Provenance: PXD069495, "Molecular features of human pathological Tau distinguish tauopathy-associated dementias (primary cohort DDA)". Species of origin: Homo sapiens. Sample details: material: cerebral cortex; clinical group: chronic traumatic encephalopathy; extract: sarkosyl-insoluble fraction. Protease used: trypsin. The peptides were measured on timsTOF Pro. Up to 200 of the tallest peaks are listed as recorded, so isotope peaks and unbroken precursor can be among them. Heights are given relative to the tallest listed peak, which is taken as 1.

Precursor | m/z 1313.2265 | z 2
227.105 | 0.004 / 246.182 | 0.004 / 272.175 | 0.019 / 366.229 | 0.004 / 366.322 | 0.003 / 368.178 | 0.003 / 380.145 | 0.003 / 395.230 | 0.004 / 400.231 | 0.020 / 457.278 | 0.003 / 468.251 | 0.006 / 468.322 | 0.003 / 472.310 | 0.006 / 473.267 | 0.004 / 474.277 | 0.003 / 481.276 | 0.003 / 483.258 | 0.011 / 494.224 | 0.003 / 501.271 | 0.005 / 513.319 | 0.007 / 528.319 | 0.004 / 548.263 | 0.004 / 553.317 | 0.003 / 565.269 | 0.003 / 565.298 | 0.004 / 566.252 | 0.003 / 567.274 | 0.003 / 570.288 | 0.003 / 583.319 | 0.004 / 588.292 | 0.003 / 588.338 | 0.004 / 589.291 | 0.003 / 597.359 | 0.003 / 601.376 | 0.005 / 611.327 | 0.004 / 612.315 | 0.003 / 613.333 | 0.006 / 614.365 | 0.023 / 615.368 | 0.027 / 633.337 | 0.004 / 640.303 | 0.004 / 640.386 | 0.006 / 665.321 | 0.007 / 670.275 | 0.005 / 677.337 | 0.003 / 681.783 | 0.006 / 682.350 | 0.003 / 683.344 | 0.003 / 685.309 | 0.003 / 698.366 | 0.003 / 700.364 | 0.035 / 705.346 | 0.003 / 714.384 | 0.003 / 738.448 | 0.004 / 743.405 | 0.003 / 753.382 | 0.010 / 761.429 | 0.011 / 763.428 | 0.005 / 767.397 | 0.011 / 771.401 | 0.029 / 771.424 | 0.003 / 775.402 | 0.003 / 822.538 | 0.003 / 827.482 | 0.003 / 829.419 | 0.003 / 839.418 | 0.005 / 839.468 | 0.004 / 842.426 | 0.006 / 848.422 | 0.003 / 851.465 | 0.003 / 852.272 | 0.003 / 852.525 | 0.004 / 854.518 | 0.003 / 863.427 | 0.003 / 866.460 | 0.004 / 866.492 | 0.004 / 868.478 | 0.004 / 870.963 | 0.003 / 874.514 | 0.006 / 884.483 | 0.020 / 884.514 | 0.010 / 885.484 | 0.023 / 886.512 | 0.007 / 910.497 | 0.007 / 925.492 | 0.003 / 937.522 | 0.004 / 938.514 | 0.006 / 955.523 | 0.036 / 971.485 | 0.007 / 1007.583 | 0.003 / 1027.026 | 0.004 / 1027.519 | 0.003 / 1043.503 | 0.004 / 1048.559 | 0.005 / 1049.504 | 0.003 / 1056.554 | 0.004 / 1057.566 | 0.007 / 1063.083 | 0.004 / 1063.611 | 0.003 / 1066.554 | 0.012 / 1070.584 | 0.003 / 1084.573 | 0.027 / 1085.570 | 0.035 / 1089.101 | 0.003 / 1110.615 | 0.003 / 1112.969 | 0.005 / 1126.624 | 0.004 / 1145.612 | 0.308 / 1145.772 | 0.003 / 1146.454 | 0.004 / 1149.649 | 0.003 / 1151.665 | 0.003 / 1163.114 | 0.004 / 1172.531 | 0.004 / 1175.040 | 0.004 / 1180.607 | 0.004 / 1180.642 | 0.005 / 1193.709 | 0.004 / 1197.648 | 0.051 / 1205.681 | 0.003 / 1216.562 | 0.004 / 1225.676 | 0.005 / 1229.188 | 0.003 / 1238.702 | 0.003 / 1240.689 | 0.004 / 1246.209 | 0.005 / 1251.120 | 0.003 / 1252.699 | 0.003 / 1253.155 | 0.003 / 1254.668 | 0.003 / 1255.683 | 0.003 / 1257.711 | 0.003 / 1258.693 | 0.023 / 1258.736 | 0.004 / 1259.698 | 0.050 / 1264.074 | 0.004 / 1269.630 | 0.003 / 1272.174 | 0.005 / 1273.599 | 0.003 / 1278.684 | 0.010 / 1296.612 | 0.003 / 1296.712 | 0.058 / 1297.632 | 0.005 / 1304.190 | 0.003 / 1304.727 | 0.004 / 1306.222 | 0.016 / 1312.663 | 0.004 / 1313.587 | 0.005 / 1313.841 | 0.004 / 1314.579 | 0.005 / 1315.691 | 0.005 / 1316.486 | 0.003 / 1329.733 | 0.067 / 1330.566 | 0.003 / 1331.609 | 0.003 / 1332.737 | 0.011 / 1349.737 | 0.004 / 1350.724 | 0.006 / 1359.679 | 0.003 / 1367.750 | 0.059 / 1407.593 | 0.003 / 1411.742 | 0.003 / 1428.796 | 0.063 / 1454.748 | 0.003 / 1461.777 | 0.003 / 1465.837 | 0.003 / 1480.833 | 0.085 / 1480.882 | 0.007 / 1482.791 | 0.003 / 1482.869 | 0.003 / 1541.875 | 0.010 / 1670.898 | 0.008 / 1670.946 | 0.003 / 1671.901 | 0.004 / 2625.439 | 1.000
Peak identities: 272.175 = y2 +PR; 400.231 = y3 +Q; 513.319 = y4 +L; 614.365 = y5 +T; 761.429 = y6 +F; 874.514 = y7 +L; 1048.559 = y8 +C[Propionamide]; 1145.612 = y9 +P; 1258.693 = y10 +L; 1329.733 = y11 +A; 1428.796 = y12 +V; 1541.875 = y13 +L; 1670.946 = y14 +E; 1063.083 = y19++; 501.271 = b6; 700.364 = b8 +QA; 771.401 = b9 +A; 884.483 = b10 +L; 955.523 = b11 +A; 1084.573 = b12 +E; 1197.648 = b13 +L; 1296.712 = b14 +V; 1367.750 = b15 +A; 1480.833 = b16 +L; 1240.689 = y10-H2O; 483.258 = b6-H2O; 682.350 = b8-H2O; 683.344 = b8-NH3; 753.382 = b9-H2O; 866.460 = b10-H2O; 937.522 = b11-H2O; 1066.554 = b12-H2O; 1180.607 = b13-NH3; 1278.684 = b14-H2O; 1349.737 = b15-H2O; 1350.724 = b15-NH3; 743.405 = a9; 1304.727 = precursor-NH3++; 2625.439 = precursor; 885.484 = b10 isotope; 1085.570 = b12 isotope
Proposed peptide: LGSGSVQAALAELVALPC[Propionamide]LFTLQPR (confidence 0.90)
Modified residues: propionamide on C18
Formula: C118H197N31O34S
Calculated mass: 2624.4360 Da
Matched intensity: 78%
Bonds covered: 17 of 24
Precursor neutral mass: 2624.438 Da